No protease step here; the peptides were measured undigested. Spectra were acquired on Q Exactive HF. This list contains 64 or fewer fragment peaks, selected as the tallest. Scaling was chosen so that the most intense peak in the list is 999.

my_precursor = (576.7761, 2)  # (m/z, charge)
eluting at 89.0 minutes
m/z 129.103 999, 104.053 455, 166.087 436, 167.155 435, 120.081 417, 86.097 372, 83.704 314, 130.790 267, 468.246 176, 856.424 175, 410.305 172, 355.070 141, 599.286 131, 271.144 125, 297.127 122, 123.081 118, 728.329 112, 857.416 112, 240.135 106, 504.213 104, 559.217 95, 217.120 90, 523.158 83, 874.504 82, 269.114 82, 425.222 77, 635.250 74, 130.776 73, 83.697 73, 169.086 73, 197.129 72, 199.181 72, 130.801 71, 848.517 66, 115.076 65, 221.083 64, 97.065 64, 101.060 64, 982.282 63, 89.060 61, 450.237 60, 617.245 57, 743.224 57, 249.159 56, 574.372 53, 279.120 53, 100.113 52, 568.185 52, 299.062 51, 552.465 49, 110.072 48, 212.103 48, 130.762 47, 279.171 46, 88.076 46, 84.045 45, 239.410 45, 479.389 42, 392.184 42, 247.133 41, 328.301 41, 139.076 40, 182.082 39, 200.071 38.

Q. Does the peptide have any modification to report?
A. Yes. Mods: cyclisation to pyroglutamate on the N-terminus.

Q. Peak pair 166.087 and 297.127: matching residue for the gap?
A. With a residue mass of 131.040, methionine (M) matches the gap of 131.040.

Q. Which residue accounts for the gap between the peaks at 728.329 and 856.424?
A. Here the gap is 128.095, a match for lysine (K) with its residue mass of 128.095.

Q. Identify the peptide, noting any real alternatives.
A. (pyro)-QIKDMEKMF
P(correct): 99%

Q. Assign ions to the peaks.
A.
m/z 84.05: a1
m/z 86.10: immonium L/I
m/z 104.05: immonium M
m/z 120.08: immonium F
m/z 166.09: y1
m/z 197.13: a2
m/z 297.13: y2
m/z 425.22: y3
m/z 450.24: b4-H2O
m/z 468.25: b4
m/z 504.21: int(KDME)
m/z 599.29: b5
m/z 728.33: b6
m/z 856.42: b7

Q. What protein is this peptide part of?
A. EF-hand domain-containing protein D2 (EFHD2, Q96C19), residues 93 to 101.

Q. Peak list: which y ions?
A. y1, y2 and y3.